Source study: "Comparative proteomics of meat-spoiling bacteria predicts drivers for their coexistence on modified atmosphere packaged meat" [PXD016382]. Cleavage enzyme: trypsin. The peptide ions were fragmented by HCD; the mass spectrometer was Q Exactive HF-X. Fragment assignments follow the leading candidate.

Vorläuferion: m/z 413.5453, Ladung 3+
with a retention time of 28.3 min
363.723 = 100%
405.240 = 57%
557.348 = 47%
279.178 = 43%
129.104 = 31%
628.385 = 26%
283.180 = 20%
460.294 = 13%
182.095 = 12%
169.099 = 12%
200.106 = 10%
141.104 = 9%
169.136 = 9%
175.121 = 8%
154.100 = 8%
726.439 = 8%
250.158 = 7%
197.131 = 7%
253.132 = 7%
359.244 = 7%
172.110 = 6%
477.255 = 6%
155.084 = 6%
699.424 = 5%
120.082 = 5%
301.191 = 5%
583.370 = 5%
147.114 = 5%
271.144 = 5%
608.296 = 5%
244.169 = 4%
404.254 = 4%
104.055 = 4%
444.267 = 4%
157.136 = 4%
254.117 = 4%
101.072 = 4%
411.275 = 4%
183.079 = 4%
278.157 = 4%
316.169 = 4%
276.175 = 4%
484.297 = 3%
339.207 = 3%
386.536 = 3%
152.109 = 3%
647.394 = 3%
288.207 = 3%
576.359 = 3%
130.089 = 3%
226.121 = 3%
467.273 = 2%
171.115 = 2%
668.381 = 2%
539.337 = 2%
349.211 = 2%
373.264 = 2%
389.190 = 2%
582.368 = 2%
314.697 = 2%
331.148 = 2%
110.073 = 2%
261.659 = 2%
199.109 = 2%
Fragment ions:
- 129.104: y1-H2O
- 477.255: y4
- 147.114: y1
- 608.296: y5
- 104.055: immonium M
- 101.072: immonium Q
- 278.157: y2
- 316.169: b5++
- 484.297: b4
- 339.207: b3-NH3
- 130.089: y1-NH3
- 389.190: y3-NH3
Candidate: KLNQM[Oxidation]MAQMK
How sure: 0.90
Mass error: +12.9 ppm; Share of listed intensity explained: 12%; Backbone bonds with an ion: 5 of 9; Precursor neutral mass: 1237.614 Da